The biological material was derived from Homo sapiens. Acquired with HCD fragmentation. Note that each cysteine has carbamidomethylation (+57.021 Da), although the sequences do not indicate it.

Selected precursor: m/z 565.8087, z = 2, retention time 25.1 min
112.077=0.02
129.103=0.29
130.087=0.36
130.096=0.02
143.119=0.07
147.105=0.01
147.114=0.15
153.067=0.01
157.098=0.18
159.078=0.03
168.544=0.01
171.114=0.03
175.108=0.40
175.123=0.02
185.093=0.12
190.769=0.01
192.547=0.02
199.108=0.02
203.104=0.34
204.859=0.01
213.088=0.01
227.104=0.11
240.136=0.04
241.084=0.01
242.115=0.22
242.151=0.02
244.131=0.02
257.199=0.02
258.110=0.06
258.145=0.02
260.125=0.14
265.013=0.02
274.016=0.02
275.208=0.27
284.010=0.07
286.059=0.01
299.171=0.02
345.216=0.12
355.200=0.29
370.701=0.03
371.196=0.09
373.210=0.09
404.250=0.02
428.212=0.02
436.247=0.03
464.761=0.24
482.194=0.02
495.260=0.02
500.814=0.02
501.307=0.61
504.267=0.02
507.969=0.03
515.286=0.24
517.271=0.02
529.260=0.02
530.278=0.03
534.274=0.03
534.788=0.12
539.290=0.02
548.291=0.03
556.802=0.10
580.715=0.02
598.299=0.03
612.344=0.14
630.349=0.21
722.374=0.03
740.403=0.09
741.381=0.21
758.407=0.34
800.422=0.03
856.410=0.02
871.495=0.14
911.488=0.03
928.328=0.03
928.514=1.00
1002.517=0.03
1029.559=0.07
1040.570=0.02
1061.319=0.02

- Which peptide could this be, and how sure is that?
  TTGLQEPEKK (almost certain, 99%)

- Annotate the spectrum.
  129.103 y1-18, 130.087 y1-17, 143.119 int GL-28, 147.114 y1, 159.078 int TG, 171.114 int GL, 175.108 a2, 185.093 b2-18, 199.108 int EP-28, 203.104 b2, 227.104 int EP, 240.136 int EK-18, 242.115 b3-18, 242.151 int LQ, 257.199 y2-18, 258.110 int QE, 258.145 int EK, 260.125 b3, 275.208 y2, 299.171 int GLQ, 345.216 a4, 355.200 b4-18, 370.701 y6-18^2, 371.196 y6-17^2, 373.210 b4, 404.250 y3, 436.247 y7^2, 464.761 y8^2, 501.307 y4, 515.286 y9^2, 556.802 prec-18^2, 612.344 y5-18, 630.349 y5, 740.403 y6-18, 741.381 y6-17, 758.407 y6, 856.410 b8, 871.495 y7, 911.488 y8-17, 928.514 y8, 1029.559 y9

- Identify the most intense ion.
  What appears at m/z 928.514 is y8, namely the last 8 residues (GLQEPEKK), charge 1+.